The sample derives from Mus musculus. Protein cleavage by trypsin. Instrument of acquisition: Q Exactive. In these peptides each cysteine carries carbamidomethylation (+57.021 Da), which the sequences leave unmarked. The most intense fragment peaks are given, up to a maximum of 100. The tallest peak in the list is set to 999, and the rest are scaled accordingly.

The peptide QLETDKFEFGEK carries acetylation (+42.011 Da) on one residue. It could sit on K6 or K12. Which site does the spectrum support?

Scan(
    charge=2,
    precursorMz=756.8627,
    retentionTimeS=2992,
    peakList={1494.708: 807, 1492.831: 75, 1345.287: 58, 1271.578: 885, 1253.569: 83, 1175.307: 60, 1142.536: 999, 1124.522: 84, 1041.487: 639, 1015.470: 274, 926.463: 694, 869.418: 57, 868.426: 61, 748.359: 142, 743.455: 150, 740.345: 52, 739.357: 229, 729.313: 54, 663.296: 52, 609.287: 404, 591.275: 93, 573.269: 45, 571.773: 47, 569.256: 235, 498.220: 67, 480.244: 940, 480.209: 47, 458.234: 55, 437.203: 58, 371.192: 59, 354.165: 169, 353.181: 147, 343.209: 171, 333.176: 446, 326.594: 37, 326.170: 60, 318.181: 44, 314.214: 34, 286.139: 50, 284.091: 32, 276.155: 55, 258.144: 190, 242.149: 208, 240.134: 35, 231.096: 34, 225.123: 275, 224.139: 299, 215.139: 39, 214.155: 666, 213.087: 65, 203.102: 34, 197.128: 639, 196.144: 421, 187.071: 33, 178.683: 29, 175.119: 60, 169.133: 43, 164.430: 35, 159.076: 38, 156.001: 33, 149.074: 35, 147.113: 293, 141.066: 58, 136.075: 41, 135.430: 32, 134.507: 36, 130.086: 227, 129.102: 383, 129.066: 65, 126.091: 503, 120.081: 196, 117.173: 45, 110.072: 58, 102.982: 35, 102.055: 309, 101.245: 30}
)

K6 carries the modification: QLETDK(+42.01)FEFGEK. Fits K6, not K12: y3 at 333.176, y4 at 480.244 and y5 at 609.287.

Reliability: 0.99
What each peak is:
1142.54 → y9
480.24 → y4
1271.58 → y10
926.46 → y7
214.16 → a2
1041.49 → y8
126.09 → K(ac)-NH3 immonium
333.18 → y3
609.29 → y5
129.10 → y1-H2O
102.06 → E immonium
224.14 → b2-H2O
147.11 → y1
225.12 → b2-NH3
1015.47 → b8-H2O
569.26 → b5-H2O
739.36 → b6-H2O
130.09 → y1-NH3
242.15 → b2
120.08 → F immonium
258.14 → y2-H2O
354.17 → b3-NH3
353.18 → b3-H2O
591.28 → y5-H2O
1124.52 → y9-H2O
1253.57 → y10-H2O
213.09 → internal-ET-H2O
371.19 → b3
276.16 → y2
740.35 → b6-NH3
286.14 → internal-DK(+42.01)
571.77 → y9(2+)
318.18 → internal-K(+42.01)F
159.08 → internal-GE-CO
231.10 → internal-ET
203.10 → internal-ET-CO
187.07 → internal-GE